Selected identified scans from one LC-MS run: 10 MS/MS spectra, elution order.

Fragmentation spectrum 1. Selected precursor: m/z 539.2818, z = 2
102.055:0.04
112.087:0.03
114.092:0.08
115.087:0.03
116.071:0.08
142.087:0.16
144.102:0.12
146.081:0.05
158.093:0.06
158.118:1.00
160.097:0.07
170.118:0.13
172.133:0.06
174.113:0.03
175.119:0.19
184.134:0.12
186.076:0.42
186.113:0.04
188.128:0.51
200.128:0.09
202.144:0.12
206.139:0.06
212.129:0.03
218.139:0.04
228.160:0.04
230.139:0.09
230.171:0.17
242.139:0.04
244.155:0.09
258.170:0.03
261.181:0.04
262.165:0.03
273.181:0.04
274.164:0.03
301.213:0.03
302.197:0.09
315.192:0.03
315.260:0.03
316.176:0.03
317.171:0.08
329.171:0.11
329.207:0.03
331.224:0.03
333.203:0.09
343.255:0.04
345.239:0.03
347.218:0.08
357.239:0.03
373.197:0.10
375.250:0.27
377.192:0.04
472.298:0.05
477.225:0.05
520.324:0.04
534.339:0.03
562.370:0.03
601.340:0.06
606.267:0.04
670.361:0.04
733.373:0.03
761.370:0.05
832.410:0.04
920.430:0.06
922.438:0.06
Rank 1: [+229.1629]-IEEC[+57.0215]AAR
How sure: 90%
Protein: Methylmalonyl-CoA mutase, mitochondrial (Mmut, P16332) | Species: Mus musculus | Stretches of unproven order: none
What each peak is: immonium E = 102.055 | immonium R-NH3 = 112.087 | y1-NH3 = 158.093 | y1 = 175.119 | cleaved tag = 230.171 | a1 = 315.260 | b1 = 343.255 | b2 = 472.298 | y4 = 477.225 | b3 = 601.340 | y5 = 606.267 | a4 = 733.373 | b4 = 761.370 | b5 = 832.410

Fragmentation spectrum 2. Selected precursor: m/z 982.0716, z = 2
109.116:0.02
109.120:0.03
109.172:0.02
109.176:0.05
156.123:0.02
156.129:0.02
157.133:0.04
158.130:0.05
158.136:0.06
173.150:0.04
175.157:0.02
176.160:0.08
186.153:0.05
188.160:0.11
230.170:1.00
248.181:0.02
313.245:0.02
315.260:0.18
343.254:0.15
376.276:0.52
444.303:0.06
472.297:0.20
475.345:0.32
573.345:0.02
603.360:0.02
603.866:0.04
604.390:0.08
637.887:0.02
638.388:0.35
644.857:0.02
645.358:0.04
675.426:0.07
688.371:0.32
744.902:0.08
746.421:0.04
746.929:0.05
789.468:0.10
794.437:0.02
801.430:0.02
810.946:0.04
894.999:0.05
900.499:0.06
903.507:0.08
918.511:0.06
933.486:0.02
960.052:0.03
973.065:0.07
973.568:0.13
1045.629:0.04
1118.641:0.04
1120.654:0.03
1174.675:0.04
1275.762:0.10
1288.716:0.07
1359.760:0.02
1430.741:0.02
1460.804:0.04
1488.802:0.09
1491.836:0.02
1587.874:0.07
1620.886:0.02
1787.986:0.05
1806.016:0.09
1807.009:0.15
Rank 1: [+229.1629]-IETDK[+229.1629]ENAEVK[+229.1629]
How sure: 99%
Protein: Kinectin (Ktn1, Q61595) | Species: Mus musculus | Stretches of unproven order: none
What each peak is: cleaved tag = 230.170 | a1 = 315.260 | b1 = 343.254 | y1 = 376.276 | a2 = 444.303 | b2 = 472.297 | y2 = 475.345 | b3 = 573.345 | y3 = 604.390 | y7++ = 638.388 | b7++ = 644.857 | y4 = 675.426 | b4 = 688.371 | b9++ = 744.902 | y9++ = 746.421 | y5 = 789.468 | b10++ = 794.437 | y10++ = 810.946 | y6-H2O = 900.499 | y6 = 918.511 | p-H2O++ = 973.065 | p-H2O++ isotope = 973.568 | b5 = 1045.629 | b6 = 1174.675 | y7 = 1275.762 | b7 = 1288.716 | b8 = 1359.760 | a9 = 1460.804 | b9 = 1488.802 | y9 = 1491.836 | b10 = 1587.874 | y10 = 1620.886

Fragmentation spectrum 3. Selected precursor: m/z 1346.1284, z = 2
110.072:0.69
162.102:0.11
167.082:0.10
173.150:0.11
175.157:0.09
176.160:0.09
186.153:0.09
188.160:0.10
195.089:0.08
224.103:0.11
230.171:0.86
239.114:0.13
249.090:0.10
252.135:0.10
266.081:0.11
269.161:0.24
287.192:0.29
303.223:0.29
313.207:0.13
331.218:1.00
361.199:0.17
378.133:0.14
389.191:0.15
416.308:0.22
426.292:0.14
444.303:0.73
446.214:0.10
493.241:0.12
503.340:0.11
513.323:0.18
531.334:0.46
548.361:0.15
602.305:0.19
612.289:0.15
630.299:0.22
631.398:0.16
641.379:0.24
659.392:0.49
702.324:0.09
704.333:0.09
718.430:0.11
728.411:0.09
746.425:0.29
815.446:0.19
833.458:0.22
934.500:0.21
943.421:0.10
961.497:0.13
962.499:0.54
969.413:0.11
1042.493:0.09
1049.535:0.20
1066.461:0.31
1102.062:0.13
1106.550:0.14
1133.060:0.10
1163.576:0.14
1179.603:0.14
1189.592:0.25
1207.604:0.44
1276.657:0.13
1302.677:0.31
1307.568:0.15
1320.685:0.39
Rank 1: [+229.1629]-TLSQSSESGTLPSGPPGHTM[+15.9949]EVSC[+57.0215]
How sure: 98%
Protein: Protein NDRG2 (Ndrg2, Q9QYG0) | Species: Mus musculus | Stretches of unproven order: P12-V22, S23-C24
What each peak is: immonium H = 110.072 | int GH = 195.089 | cleaved tag = 230.171 | int HT = 239.114 | int TM[+15.9949] = 249.090 | int GPP = 252.135 | y2 = 266.081 | a1 = 303.223 | b1 = 331.218 | int TM[+15.9949]E = 378.133 | int PPGH = 389.191 | a2 = 416.308 | b2-H2O = 426.292 | b2 = 444.303 | int PSGPPG = 493.241 | a3 = 503.340 | b3-H2O = 513.323 | b3 = 531.334 | a4 = 631.398 | b4-H2O = 641.379 | b4 = 659.392 | a5 = 718.430 | b5-H2O = 728.411 | b5 = 746.425 | b6-H2O = 815.446 | b6 = 833.458 | a7 = 934.500 | b7 = 962.499 | y9-CH4SO = 969.413 | b8 = 1049.535 | y10-CH4SO = 1066.461 | b9 = 1106.550 | a10 = 1179.603 | b10-H2O = 1189.592 | b10 = 1207.604 | b11-H2O = 1302.677 | y13-CH4SO = 1307.568 | b11 = 1320.685

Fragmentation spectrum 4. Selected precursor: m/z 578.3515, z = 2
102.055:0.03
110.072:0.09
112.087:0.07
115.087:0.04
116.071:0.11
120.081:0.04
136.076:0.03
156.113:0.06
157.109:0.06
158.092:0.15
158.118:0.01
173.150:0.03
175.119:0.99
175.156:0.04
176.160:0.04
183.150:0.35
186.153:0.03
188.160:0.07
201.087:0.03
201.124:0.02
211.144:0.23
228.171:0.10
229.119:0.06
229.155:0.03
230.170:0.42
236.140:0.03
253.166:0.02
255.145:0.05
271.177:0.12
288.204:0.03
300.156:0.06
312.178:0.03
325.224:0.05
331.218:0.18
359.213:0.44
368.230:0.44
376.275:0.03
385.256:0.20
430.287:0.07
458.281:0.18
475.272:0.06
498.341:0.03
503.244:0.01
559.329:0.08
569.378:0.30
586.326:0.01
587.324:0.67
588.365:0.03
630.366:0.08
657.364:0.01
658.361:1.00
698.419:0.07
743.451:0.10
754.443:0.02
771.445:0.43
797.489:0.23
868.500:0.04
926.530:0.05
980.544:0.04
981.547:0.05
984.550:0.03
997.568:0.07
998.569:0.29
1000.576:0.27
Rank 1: [+229.1629]-EVEAIPLR
How sure: 99%
Protein: Metalloreductase STEAP3 (Steap3, Q8CI59) | Species: Mus musculus | Stretches of unproven order: none
What each peak is: immonium E = 102.055 | immonium R-NH3 = 112.087 | y1-H2O = 157.109 | y1-NH3 = 158.092 | y1 = 175.119 | int IP-CO = 183.150 | int EA = 201.087 | int VE-CO = 201.124 | int IP = 211.144 | int VE = 229.119 | cleaved tag = 230.170 | y2-NH3 = 271.177 | y2 = 288.204 | int VEA = 300.156 | a1 = 331.218 | b1 = 359.213 | y3-NH3 = 368.230 | y3 = 385.256 | a2 = 430.287 | b2 = 458.281 | y4 = 498.341 | a3 = 559.329 | y5 = 569.378 | b3 = 587.324 | a4 = 630.366 | b4 = 658.361 | y6 = 698.419 | a5 = 743.451 | b5 = 771.445 | y7 = 797.489 | b6 = 868.500

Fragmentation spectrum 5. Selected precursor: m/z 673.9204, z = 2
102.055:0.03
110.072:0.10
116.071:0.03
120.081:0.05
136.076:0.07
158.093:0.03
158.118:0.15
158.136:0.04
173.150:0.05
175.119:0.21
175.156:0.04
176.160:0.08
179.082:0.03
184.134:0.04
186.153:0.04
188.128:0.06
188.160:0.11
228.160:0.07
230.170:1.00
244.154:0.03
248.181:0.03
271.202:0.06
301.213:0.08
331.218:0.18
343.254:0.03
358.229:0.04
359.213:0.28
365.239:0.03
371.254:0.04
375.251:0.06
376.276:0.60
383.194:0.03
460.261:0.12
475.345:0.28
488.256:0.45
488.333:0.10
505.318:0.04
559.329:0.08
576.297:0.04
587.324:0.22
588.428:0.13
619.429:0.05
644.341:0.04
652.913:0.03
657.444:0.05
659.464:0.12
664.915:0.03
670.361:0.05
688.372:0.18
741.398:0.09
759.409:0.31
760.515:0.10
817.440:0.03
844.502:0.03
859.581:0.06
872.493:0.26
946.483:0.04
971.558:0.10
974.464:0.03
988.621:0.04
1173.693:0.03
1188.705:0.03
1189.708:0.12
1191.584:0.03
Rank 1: [+229.1629]-EEVTAIVK[+229.1629]
How sure: 99%
Protein: Arf-GAP with Rho-GAP domain, ANK repeat and PH domain-containing protein 1 (Arap1, Q4LDD4) | Species: Mus musculus | Stretches of unproven order: none
What each peak is: immonium E = 102.055 | cleaved tag = 230.170 | a1 = 331.218 | b1 = 359.213 | y1 = 376.276 | a2 = 460.261 | y2 = 475.345 | b2 = 488.256 | a3 = 559.329 | b3 = 587.324 | y3 = 588.428 | y4 = 659.464 | p-H2O++ = 664.915 | b4-H2O = 670.361 | b4 = 688.372 | b5-H2O = 741.398 | b5 = 759.409 | y5 = 760.515 | a6 = 844.502 | y6 = 859.581 | b6 = 872.493 | b7 = 971.558 | y7 = 988.621

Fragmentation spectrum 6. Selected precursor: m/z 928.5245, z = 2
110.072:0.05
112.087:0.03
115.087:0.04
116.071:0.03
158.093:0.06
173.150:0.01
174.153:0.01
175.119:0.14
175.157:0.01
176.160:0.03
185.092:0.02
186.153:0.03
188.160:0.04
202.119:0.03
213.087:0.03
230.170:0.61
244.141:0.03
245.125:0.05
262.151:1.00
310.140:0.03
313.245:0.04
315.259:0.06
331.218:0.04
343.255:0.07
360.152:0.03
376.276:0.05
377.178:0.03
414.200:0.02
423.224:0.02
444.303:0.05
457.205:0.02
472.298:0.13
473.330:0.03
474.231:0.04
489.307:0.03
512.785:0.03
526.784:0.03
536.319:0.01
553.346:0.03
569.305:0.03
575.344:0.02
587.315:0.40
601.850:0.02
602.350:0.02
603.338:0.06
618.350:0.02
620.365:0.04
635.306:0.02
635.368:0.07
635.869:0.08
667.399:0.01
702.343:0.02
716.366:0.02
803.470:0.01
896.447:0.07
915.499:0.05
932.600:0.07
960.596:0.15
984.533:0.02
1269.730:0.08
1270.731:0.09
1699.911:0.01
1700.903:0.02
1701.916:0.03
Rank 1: [+229.1629]-LEMK[+229.1629]PPDIPDSR
How sure: 99%
Protein: Titin (Ttn, A2ASS6) | Species: Mus musculus | Stretches of unproven order: none
What each peak is: immonium R-NH3 = 112.087 | y1-NH3 = 158.093 | y1 = 175.119 | int PD-CO = 185.092 | int PD = 213.087 | cleaved tag = 230.170 | y2-H2O = 244.141 | y2-NH3 = 245.125 | y2 = 262.151 | int PPD = 310.140 | a1 = 315.259 | b1 = 343.255 | y3-NH3 = 360.152 | y3 = 377.178 | int PPDI = 423.224 | a2 = 444.303 | y4-NH3 = 457.205 | b2 = 472.298 | y4 = 474.231 | int MK[+229.1629] = 489.307 | y5-H2O = 569.305 | a3 = 575.344 | y5 = 587.315 | b3 = 603.338 | y9-H2O++ = 618.350 | int PPDIPD = 635.306 | b7++ = 635.368 | b7++ isotope = 635.869 | int K[+229.1629]PPD = 667.399 | y6 = 702.343 | y8 = 896.447 | a4 = 932.600 | b4 = 960.596 | b7 = 1269.730 | b7 isotope = 1270.731

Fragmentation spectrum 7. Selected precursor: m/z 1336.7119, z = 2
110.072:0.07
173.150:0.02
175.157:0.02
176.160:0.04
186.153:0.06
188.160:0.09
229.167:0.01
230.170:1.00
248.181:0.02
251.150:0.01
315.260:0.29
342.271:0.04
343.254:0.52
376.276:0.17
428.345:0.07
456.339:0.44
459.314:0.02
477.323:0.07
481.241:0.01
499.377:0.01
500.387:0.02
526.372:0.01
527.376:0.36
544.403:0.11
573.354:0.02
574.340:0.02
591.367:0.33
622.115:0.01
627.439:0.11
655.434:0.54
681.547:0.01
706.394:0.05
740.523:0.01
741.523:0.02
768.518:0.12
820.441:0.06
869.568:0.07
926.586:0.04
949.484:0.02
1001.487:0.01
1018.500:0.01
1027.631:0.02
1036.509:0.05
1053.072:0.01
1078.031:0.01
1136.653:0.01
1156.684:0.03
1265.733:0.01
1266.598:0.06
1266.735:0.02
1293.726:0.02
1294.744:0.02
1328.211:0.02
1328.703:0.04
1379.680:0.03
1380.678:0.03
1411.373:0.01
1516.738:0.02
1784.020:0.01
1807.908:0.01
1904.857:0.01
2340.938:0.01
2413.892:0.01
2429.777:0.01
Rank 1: [+229.1629]-ILAQITGTEHLTESENDNTK[+229.1629]
How sure: 99%
Protein: PDZ and LIM domain protein 5 (Pdlim5, Q8CI51) | Species: Mus musculus | Stretches of unproven order: T12-E13
What each peak is: immonium H = 110.072 | cleaved tag = 230.170 | int HL = 251.150 | a1 = 315.260 | b1 = 343.254 | y1 = 376.276 | a2 = 428.345 | b2 = 456.339 | y2-H2O = 459.314 | y2 = 477.323 | int TEHL = 481.241 | a3 = 499.377 | b3 = 527.376 | y3-H2O = 573.354 | y3-NH3 = 574.340 | y3 = 591.367 | a4 = 627.439 | b4 = 655.434 | y4 = 706.394 | a5 = 740.523 | b5 = 768.518 | y5 = 820.441 | b6 = 869.568 | b7 = 926.586 | y6 = 949.484 | y7-H2O = 1018.500 | b8 = 1027.631 | y7 = 1036.509 | b9 = 1156.684 | y9 = 1266.598 | b10 = 1293.726 | p-NH3++ = 1328.211 | p-NH3++ isotope = 1328.703 | y10 = 1379.680 | y10 isotope = 1380.678 | y11 = 1516.738

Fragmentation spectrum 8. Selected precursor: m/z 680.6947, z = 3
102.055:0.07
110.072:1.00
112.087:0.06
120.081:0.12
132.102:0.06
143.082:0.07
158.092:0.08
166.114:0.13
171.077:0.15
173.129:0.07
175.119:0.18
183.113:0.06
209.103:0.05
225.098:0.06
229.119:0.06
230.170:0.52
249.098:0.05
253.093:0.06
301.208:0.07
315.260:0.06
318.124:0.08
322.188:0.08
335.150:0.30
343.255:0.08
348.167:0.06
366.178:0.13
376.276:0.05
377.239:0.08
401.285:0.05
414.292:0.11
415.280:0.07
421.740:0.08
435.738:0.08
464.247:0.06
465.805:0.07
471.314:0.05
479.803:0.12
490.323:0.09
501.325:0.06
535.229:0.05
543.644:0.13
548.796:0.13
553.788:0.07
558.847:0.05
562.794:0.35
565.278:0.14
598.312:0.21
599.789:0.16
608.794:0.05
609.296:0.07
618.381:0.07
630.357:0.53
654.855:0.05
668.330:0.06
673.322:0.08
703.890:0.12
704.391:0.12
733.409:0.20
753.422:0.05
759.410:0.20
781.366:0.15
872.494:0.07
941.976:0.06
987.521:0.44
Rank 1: [+229.1629]-IK[+229.1629]EEWDFVAEC[+57.0215]R
How sure: 99%
Protein: Leucine-rich repeat-containing protein 2 (Lrrc2, A0A0R4J0F2) | Species: Mus musculus | Stretches of unproven order: K2-E3, W5-D6, A9-E10
What each peak is: immonium E = 102.055 | immonium R-NH3 = 112.087 | immonium F = 120.081 | y1-NH3 = 158.092 | y1 = 175.119 | cleaved tag = 230.170 | a1 = 315.260 | y2-NH3 = 318.124 | y2 = 335.150 | b1 = 343.255 | b3++ = 415.280 | b4++ = 479.803 | y4 = 535.229 | b6++ = 630.357 | b7++ = 703.890 | b7++ isotope = 704.391 | b8++ = 753.422 | y6 = 781.366

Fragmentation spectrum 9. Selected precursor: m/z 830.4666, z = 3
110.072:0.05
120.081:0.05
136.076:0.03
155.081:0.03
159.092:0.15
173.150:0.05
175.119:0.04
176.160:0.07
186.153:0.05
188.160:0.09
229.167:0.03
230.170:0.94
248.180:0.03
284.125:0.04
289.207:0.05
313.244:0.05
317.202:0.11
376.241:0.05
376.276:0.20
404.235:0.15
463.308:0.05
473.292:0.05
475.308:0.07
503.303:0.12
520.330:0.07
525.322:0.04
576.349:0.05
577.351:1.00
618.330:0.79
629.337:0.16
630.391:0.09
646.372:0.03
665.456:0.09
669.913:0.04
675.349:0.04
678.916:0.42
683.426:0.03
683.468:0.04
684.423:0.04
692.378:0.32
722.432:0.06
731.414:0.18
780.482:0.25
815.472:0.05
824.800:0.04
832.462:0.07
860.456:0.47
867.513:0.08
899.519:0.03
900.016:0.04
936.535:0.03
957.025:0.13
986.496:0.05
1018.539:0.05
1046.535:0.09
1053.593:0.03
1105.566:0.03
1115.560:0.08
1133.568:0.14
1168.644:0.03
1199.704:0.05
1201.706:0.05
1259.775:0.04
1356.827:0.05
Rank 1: [+229.1629]-SSVDLEWSPPLK[+229.1629]DGGSK[+229.1629]
How sure: 99%
Protein: Titin (Ttn, A2ASS6) | Species: Mus musculus | Stretches of unproven order: P10-L11
What each peak is: immonium W = 159.092 | cleaved tag = 230.170 | a1 = 289.207 | b1 = 317.202 | a2 = 376.241 | y1 = 376.276 | b2 = 404.235 | y2 = 463.308 | int K[+229.1629]D = 473.292 | a3 = 475.308 | b3 = 503.303 | y3 = 520.330 | y6++ = 525.322 | y4 = 577.351 | b4 = 618.330 | y8++ = 630.391 | int PPLK[+229.1629] = 665.456 | y9-H2O++ = 669.913 | y5-NH3 = 675.349 | y9++ = 678.916 | int PLK[+229.1629]D = 683.426 | y5 = 692.378 | y10++ = 722.432 | b5 = 731.414 | int PPLK[+229.1629]D = 780.482 | y11++ = 815.472 | a6 = 832.462 | b6 = 860.456 | b12++ = 899.519 | b12++ isotope = 900.016 | y13++ = 936.535 | b13++ = 957.025 | a7 = 1018.539 | b7 = 1046.535 | a8 = 1105.566 | b8-H2O = 1115.560 | b8 = 1133.568 | y8 = 1259.775 | y9 = 1356.827

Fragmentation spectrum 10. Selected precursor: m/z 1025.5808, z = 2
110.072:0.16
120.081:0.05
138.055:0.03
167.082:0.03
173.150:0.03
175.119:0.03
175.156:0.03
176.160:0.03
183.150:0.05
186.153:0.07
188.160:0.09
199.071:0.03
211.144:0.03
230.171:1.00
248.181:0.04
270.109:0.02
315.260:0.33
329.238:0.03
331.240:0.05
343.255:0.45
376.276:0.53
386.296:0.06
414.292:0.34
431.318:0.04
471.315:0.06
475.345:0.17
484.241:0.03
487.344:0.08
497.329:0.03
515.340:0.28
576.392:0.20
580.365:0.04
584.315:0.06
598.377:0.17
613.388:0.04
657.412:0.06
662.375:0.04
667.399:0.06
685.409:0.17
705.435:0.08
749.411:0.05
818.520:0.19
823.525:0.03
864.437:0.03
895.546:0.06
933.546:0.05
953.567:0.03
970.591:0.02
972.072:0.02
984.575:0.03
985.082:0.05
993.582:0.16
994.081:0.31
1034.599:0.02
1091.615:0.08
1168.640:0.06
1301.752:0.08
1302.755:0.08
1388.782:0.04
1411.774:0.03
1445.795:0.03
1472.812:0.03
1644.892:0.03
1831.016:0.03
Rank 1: [+229.1629]-LATM[+15.9949]SPIGTDLETVK[+229.1629]
How sure: 99%
Protein: Dystonin (Dst, Q91ZU6) | Species: Mus musculus | Stretches of unproven order: P6-I7
What each peak is: int PI-CO = 183.150 | int PI = 211.144 | cleaved tag = 230.171 | a1 = 315.260 | b1 = 343.255 | y1 = 376.276 | a2 = 386.296 | b2 = 414.292 | y2 = 475.345 | int PIGTD = 484.241 | a3 = 487.344 | b3-H2O = 497.329 | b3 = 515.340 | y3 = 576.392 | b4-CH4SO = 598.377 | b4 = 662.375 | b5-CH4SO = 685.409 | y4 = 705.435 | b5 = 749.411 | y5 = 818.520 | b7-CH4SO = 895.546 | y6 = 933.546 | p-CH4SO++ = 993.582 | p-CH4SO++ isotope = 994.081 | y7 = 1034.599 | y8 = 1091.615 | b10-CH4SO = 1168.640 | y10 = 1301.752 | y10 isotope = 1302.755 | y11 = 1388.782

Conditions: The biological source of the sample is Mus musculus. Sample details: strain: C57BL/6 background; material: tibialis anterior muscle; health: mixed: healthy and Duchenne muscular dystrophy models; multiplexed genotypes: wild type, mdx, mdx52 (3 mice each); fraction: IEF fraction 45. Proteins were subjected to digestion with trypsin. Run on Q Exactive, fragmented with HCD.